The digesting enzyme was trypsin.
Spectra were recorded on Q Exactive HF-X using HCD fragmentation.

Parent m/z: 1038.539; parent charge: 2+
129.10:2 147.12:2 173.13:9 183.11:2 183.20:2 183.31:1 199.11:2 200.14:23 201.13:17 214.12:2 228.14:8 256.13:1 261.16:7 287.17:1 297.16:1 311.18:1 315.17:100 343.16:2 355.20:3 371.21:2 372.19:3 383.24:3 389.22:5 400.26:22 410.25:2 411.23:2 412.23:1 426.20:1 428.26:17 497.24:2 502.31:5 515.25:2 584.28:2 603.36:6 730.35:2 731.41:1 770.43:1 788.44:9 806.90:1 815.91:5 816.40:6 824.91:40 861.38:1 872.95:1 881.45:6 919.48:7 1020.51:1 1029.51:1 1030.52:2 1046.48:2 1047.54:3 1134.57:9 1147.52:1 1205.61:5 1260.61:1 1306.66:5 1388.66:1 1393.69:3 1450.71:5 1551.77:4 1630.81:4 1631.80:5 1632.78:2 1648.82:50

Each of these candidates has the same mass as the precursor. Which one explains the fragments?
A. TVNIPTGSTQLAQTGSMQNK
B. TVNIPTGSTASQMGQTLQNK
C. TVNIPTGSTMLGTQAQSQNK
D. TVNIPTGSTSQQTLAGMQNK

B, that is, TVNIPTGSTASQMGQTLQNK. Matched b and y ions by option: 14 for A, 21 for B, 14 for C and 14 for D.

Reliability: high, 99%
What each peak is: 147.12 is y1 | 261.16 is y2 | 389.22 is y3 | 502.31 is y4 | 603.36 is y5 | 731.41 is y6 | 788.44 is y7 | 919.48 is y8 | 1047.54 is y9 | 1134.57 is y10 | 1205.61 is y11 | 1306.66 is y12 | 1393.69 is y13 | 1450.71 is y14 | 1551.77 is y15 | 1648.82 is y16 | 824.91 is y16++ | 881.45 is y17++ | 201.13 is b2 | 315.17 is b3 | 428.26 is b4 | 129.10 is y1-H2O | 371.21 is y3-H2O | 372.19 is y3-NH3 | 770.43 is y7-H2O | 1030.52 is y9-NH3 | 1630.81 is y16-H2O | 1631.80 is y16-NH3 | 815.91 is y16-H2O++ | 816.40 is y16-NH3++ | 872.95 is y17-NH3++ | 183.11 is b2-H2O | 297.16 is b3-H2O | 410.25 is b4-H2O | 411.23 is b4-NH3 | 173.13 is a2 | 287.17 is a3 | 400.26 is a4 | 199.11 is internal PT | 200.14 is internal NI-CO | 214.12 is internal VN | 228.14 is internal NI | 256.13 is internal PTG | 343.16 is internal PTGS | 515.25 is internal PTGSTA